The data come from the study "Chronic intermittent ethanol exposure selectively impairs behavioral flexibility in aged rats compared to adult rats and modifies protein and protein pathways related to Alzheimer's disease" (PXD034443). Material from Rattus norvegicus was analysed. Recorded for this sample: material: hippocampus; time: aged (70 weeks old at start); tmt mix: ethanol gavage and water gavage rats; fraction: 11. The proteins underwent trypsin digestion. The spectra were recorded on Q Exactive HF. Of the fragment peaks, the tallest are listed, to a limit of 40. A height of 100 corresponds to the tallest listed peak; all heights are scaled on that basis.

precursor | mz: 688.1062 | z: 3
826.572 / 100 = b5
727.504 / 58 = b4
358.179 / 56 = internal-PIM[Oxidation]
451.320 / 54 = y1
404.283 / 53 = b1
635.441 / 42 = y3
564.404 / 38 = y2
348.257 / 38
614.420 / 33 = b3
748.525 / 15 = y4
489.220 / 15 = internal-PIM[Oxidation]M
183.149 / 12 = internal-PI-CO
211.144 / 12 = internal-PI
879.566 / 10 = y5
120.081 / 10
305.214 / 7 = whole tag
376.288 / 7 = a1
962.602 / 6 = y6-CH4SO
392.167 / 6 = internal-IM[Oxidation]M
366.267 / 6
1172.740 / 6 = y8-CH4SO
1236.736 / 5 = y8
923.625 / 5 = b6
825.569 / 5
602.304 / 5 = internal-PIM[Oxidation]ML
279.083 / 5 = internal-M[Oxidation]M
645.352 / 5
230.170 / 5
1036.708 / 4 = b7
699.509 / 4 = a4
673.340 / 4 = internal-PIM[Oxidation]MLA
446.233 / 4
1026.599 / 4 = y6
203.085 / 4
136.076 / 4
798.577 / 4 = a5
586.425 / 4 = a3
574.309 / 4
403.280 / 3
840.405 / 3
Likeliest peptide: [TMTpro]-VPIIVPIM[Oxidation]MLAIK[TMTpro] (confidence 95%)
Modifications: a TMTpro tag on the N-terminus, oxidation on M8 and a TMTpro tag on K13
Molecular formula: C85[13C]14H174N16[15N]4O21S2
Mass error: +0.6 ppm
Backbone bonds with an ion: 11 of 12
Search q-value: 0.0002
Neutral mass: 2061.297 Da
Order taken from the database: P2-I3